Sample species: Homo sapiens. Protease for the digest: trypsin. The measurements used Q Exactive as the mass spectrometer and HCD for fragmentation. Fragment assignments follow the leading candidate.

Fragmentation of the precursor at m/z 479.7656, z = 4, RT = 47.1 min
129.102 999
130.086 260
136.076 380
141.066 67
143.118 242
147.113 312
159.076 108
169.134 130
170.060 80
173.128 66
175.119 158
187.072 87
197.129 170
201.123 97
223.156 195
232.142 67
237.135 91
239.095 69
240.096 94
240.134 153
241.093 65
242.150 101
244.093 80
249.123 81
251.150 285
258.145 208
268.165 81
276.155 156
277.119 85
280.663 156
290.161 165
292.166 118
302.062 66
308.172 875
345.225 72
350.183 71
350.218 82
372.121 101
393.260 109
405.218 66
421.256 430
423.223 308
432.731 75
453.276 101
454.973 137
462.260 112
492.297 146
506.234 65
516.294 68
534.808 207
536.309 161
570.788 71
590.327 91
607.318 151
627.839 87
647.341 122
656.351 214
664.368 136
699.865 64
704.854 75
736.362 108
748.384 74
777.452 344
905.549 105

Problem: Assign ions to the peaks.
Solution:
147.11,y1 +K
276.16,y2 +E
423.22,y3 +F
536.31,y4 +I
664.37,y5 +Q
777.45,y6 +I
905.55,y7 +K
453.28,y7++
534.81,y8++ +Y
627.84,y10++ +GQ[Deamidated]
656.35,y11++ +G
699.87,y12++ +S
308.17,b3 +AVH
421.26,b4 +L
129.10,y1-H2O
130.09,y1-NH3
258.15,y2-H2O
405.22,y3-H2O
647.34,y5-NH3
590.33,y9-H2O++
290.16,b3-H2O
143.12,a2
393.26,a4
159.08,internal-GQ[Deamidated]-CO
187.07,internal-GQ[Deamidated]
223.16,internal-HL-CO
237.14,internal-VH
242.15,internal-IQ
244.09,internal-GGQ[Deamidated]
249.12,internal-FE-CO
251.15,internal-HL
277.12,internal-FE
292.17,internal-YK
350.22,internal-VHL
136.08,Imm-Y

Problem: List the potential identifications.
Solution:
1. AVHLPSGGQ[Deamidated]YKIQIFEK, 95%

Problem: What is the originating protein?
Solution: Gamma-crystallin S (CRYGS, P22914), residues 85 to 101.

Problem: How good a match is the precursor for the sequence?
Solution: The m/z calculates to 479.7624, so the error is +6.7 ppm.

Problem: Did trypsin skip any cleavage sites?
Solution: missed=1; after K11.

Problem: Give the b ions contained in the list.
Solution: b3 and b4.